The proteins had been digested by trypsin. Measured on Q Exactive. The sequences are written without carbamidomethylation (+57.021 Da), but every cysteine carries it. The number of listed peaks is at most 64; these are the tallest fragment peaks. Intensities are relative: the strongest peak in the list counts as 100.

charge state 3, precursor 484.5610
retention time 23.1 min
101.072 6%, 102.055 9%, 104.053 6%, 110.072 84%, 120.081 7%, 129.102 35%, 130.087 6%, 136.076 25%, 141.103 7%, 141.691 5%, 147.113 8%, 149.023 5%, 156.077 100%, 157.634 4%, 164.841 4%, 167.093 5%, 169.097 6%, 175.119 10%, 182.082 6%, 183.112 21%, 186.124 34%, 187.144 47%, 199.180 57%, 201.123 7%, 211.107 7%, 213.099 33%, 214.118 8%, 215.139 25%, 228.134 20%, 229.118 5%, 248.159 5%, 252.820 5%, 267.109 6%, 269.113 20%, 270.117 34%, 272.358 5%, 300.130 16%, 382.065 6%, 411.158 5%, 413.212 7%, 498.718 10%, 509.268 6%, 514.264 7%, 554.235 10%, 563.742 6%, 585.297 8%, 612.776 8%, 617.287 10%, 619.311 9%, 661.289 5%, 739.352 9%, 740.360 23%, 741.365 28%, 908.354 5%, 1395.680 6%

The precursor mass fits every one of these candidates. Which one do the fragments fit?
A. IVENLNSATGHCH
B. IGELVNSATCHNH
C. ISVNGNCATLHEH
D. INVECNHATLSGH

Candidate D: INVECNHATLSGH. How many b and y ions match? 2 for A, 2 for B, 3 for C and 9 for D.

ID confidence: 99%
Fragment matches:
156.08	y1
213.10	y2
300.13	y3
413.21	y4
514.26	y5
585.30	y6
498.72	y9^2+
612.78	y11^2+
228.13	b2
554.24	y10-18^2+
661.29	y12-17^2+
211.11	b2-17
102.06	imm(E)
110.07	imm(H)